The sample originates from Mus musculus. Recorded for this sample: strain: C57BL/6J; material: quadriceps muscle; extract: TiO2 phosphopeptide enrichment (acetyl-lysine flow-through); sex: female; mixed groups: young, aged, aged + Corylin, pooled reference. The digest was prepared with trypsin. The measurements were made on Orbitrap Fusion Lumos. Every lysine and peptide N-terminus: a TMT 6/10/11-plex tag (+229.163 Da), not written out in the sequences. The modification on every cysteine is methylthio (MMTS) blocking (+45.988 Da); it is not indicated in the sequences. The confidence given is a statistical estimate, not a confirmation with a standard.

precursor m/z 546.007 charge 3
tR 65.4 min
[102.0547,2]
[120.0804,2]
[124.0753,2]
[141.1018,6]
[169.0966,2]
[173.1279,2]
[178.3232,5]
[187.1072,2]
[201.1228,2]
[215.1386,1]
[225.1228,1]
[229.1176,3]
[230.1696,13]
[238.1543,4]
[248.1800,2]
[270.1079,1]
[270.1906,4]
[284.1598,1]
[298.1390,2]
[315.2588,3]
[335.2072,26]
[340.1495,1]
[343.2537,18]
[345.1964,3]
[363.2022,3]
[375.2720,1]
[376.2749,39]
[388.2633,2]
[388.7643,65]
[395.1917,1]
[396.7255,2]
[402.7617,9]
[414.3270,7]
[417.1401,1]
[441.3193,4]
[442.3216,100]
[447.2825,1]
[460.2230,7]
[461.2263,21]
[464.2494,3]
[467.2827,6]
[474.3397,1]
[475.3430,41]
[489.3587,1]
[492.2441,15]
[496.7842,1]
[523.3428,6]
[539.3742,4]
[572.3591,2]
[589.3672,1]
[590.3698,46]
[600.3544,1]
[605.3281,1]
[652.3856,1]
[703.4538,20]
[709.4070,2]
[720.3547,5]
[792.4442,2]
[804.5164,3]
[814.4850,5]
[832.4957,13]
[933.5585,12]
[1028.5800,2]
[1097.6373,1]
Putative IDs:
  LVPPS[Dehydrated]VELDVK [85%]
  something unlisted [15%]
Modified residues: dehydration on S5 | Monoisotopic mass: 1635.0013 Da | Intensity explained: 64% | Backbone bonds with an ion: 8 of 10 | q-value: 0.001 | From protein: Titin (Ttn, A2ASS6) | Position in protein: 19294-19304 | Taxon: Mus musculus | Neutral mass: 1634.999 Da | Order not fixed by the main ion series: P4-V6
Ion assignments:
b2 442.3216
y3 590.3698
y2 475.3430
y1 376.2749
y4 703.4538
b1 343.2537
PPS[Dehydrated]VE internal 492.2441
intact tag 230.1696
y5 832.4957
b7 933.5585
a2 414.3270
S[Dehydrated]V-CO internal 141.1018
y5-H2O 814.4850
b3 539.3742
b6 804.5164
a1 315.2588
VPPS[Dehydrated] internal 363.2022
VE internal 229.1176
S[Dehydrated]V internal 169.0966
VE-CO internal 201.1228
y3-H2O 572.3591
Imm-E 102.0547
S[Dehydrated]VE internal 298.1390
PPS[Dehydrated]VEL internal 605.3281
PS[Dehydrated]VE internal 395.1917
y8 1097.6373